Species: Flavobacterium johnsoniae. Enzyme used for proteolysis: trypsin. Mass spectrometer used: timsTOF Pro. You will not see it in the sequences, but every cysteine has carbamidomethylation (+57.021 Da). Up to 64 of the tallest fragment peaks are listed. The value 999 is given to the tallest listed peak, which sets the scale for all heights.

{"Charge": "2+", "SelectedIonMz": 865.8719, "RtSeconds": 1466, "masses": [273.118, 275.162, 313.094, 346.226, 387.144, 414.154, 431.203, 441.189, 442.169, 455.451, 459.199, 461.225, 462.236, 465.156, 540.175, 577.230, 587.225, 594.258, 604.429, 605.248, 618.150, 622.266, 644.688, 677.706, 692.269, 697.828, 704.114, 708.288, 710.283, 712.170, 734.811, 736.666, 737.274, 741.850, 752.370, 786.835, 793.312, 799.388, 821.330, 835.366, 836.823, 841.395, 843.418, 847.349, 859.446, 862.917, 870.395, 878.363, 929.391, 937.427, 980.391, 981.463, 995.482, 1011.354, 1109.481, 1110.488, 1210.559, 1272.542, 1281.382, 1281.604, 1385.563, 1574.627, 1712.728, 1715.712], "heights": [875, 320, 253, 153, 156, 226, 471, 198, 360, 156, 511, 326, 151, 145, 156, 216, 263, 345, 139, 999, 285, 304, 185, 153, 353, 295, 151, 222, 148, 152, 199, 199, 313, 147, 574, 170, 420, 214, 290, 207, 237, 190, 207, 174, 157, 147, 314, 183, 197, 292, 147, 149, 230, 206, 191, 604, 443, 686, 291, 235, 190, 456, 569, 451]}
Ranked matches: {"GTNWYDGGQYQDAQK": 0.99}
PTMs: none; Cleavages seen: 7 of 14; Residues whose order the peaks leave open: G1-T2, D6-G7, G8-Q9, Y10-D12, A13-K15
Fragment matches: 273.12 b3 | 431.20 a4 | 441.19 b4-H2O | 442.17 b4-NH3 | 459.20 b4 | 622.27 b5 | 752.37 y6 | 786.84 y13++ | 937.43 y8 | 1109.48 y10 | 1272.54 y11 | 1385.56 b12